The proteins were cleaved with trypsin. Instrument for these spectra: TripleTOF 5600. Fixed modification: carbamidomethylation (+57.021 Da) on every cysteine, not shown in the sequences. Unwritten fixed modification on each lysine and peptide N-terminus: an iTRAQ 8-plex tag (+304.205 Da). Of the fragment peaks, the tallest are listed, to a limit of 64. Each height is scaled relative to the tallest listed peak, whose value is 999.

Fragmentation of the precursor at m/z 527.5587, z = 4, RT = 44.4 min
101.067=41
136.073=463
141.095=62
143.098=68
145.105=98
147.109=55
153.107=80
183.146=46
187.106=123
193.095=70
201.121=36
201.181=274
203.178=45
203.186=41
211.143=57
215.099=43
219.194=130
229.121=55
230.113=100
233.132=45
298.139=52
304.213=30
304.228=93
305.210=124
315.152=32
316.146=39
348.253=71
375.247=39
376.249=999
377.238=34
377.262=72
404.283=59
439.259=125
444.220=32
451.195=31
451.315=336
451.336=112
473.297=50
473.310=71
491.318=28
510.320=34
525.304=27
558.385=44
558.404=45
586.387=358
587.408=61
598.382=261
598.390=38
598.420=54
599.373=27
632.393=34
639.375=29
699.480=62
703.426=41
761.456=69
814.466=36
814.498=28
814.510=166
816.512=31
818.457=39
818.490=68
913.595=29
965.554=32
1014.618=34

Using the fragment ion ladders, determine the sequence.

The precursor at m/z 527.5587, charge 4+, has a neutral mass of 2106.206 Da.

y series, read from the C-terminus, starting from water plus a proton (19.018):
y1 451.315: +432.297 = K(+304.21)
y2 598.390: +147.075 = F
y3 761.456: +163.066 = Y
y5 965.554: +204.098 = a mass that would fit F + G
Last y -> MH+ (whole peptide): 1141.66 = a gap that this step does not resolve

b ions read from the N-terminal end; the starting point is a proton (1.007):
b1 376.249: +375.242 = A with the terminal +304.21
b2 473.297: +97.048 = P
b3 586.387: +113.090 = L/I
b4 699.480: +113.093 = L/I
b5 814.498: +115.018 = D
b7 1014.618: +200.120 = a mass that would fit L/I + S, or T + V

Across the two ladders, b 1014.618 to the complement of y 965.554: 128.05 = Q

From these steps alone: APLLD[200.120]Q[204.098]YFK. L = Leu or Ile.

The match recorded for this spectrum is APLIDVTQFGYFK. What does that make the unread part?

200.120: VT, 200.116 by calculation
204.098: FG, 204.090 by calculation
The peptide's calculated mass is 2106.197 Da.

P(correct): 99%
Identified fragments: 376.249 is b_1; 136.073 is Y immonium; 586.387 is b_3; 451.315 is y_1; 439.259 is internal PLID; 305.210 is cleaved tag; 230.113 is internal TQ; 348.253 is a_1; 761.456 is y_3; 699.480 is b_4; 211.143 is internal PL; 473.297 is b_2; 558.385 is a_3; 818.457 is y_4; 598.390 is y_2; 1014.618 is b_7; 965.554 is y_5; 639.375 is internal PLIDVT; 814.498 is b_5